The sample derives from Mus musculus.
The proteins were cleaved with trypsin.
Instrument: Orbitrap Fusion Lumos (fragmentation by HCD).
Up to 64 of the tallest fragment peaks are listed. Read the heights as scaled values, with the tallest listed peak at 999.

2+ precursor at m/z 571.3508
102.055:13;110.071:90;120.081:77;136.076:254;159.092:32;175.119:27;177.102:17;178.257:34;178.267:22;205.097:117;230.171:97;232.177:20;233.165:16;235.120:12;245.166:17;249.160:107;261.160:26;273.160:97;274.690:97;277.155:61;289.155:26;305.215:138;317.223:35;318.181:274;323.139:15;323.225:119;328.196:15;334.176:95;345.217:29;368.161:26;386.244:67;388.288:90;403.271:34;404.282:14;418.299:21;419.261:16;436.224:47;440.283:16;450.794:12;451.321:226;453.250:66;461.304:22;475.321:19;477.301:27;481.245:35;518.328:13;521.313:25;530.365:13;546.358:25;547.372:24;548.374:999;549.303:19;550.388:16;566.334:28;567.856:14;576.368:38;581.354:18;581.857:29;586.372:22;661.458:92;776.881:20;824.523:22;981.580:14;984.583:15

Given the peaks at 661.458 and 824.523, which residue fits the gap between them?
The distance between the peaks is 163.065, which fits the residue mass of tyrosine (Y), 163.063.

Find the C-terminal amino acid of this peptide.
K (lysine).

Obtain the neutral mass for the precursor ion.
Evaluating 2 × (m/z − 1.00728) gives 1140.687 Da.

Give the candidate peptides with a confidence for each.
FGLYLPK(tmtpro)
Posterior probability: 0.95

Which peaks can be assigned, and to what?
548.37 (y2), 318.18 (b3), 136.08 (imm(Y)), 451.32 (y1), 305.22 (whole tag), 205.10 (b2), 249.16 (internal-LY-CO), 334.18 (internal-GLY), 661.46 (y3), 120.08 (imm(F)), 453.25 (a4), 277.16 (internal-LY), 481.25 (b4), 824.52 (y4), 177.10 (a2), 530.37 (y2-H2O)

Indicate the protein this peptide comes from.
Electrogenic aspartate/glutamate antiporter SLC25A12, mitochondrial (Slc25a12, Q8BH59), residues 653 to 659.

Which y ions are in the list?
y1, y2, y3 and y4.

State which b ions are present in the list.
b2, b3 and b4.